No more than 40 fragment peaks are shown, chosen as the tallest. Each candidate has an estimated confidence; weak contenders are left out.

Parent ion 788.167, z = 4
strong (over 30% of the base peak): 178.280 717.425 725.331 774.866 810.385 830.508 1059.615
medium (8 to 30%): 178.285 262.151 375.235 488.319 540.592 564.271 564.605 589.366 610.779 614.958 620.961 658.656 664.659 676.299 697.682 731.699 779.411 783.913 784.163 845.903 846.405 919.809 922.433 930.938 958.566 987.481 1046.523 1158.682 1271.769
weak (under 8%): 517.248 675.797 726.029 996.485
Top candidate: GGHAAYPHLAEDMVVAASTLVTQLQTIISR
Probability correct: 99%
Competing matches: none found
Calculated monoisotopic mass: 3148.6339 Da; Share of listed intensity explained: 69%; Source protein: N-acetyldiaminopimelate deacetylase (ykuR, O34916); Position in protein: 186-215; Neutral mass: 3148.639 Da; Residues the ladder does not order: G1-M13, S18-T19, S29-R30
Peak annotations: y2 (262.15) | y3 (375.24) | y4 (488.32) | b16 3+ (540.59) | b17 3+ (564.27) | b17 3+ iso1 (564.61) | y5 (589.37) | b20 3+ (664.66) | b13 2+ (675.80) | b13 2+ iso1 (676.30) | b21 3+ (697.68) | y6 (717.43) | b14 2+ (725.33) | b15 2+ (774.87) | prec-NH3 4+ (783.91) | prec-NH3 4+ iso1 (784.16) | b16 2+ (810.39) | y7 (830.51) | b17 2+ (845.90) | b17 2+ iso1 (846.41) | b19-H2O 2+ (930.94) | y8 (958.57) | b20-H2O 2+ (987.48) | b20 2+ (996.49) | y9 (1059.62) | y10 (1158.68) | y11 (1271.77)

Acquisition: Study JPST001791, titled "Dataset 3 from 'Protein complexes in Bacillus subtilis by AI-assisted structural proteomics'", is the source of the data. Origin (species): Bacillus subtilis subsp. subtilis str. 168. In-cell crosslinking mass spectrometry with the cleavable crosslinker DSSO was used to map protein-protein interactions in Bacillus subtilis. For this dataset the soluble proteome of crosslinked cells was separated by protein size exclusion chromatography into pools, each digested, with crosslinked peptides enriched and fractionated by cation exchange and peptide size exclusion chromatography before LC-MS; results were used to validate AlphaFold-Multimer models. Conditions of this sample: strain: 168; material: cells, soluble proteome; treatment: in-cell crosslinking with DSSO; extract: crosslinked peptides enriched by cation exchange and size exclusion chromatography. Digestion enzyme: trypsin. Source instrument: Orbitrap Fusion Lumos.